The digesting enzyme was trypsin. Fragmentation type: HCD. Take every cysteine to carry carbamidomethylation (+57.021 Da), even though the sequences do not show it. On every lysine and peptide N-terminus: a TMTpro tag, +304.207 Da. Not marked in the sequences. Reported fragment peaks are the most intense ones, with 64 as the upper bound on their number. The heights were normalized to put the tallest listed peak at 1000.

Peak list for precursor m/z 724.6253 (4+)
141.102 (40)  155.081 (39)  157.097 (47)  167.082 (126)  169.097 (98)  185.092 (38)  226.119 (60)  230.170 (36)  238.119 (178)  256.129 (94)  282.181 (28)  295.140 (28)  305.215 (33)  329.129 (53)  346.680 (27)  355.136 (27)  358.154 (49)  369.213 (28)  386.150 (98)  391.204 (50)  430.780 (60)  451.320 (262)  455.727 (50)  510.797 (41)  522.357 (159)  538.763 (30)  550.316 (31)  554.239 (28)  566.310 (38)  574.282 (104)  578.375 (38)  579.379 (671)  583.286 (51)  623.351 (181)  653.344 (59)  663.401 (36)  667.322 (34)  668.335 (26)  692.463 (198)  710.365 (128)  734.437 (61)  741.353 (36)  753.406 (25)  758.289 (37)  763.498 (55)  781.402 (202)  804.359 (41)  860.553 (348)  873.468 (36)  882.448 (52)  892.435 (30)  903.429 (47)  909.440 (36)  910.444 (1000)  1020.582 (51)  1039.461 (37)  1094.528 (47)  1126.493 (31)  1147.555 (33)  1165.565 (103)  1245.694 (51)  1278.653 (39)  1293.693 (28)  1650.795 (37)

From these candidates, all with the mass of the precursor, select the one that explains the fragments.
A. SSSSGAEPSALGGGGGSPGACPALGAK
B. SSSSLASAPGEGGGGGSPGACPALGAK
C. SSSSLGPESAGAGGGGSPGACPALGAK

The answer is A, SSSSGAEPSALGGGGGSPGACPALGAK.

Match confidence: firm
Ion assignments:
* 141.102 = int(PA-CO)
* 155.081 = int(PG)
* 157.097 = int(PS-CO)
* 167.082 = int(PS-H2O)
* 169.097 = int(PA)
* 185.092 = int(PS)
* 226.119 = int(PGA)
* 238.119 = int(PSA-H2O)
* 256.129 = int(PSA)
* 282.181 = int(PAL)
* 305.215 = whole tag
* 329.129 = int(ACP)
* 369.213 = int(PSAL)
* 386.150 = int(PGAC)
* 430.780 = y6²⁺
* 451.320 = y1
* 510.797 = y7²⁺
* 522.357 = y2
* 554.239 = int(PGACPA)
* 566.310 = b3
* 579.379 = y3
* 623.351 = y10²⁺
* 653.344 = b4
* 692.463 = y4
* 710.365 = b5
* 753.406 = a6
* 763.498 = y5
* 781.402 = b6
* 860.553 = y6
* 882.448 = a7
* 892.435 = b7-H2O
* 910.444 = b7
* 1020.582 = y7
* 1094.528 = b9
* 1147.555 = b10-H2O
* 1165.565 = b10
* 1245.694 = y10
* 1278.653 = b11
* 1650.795 = b17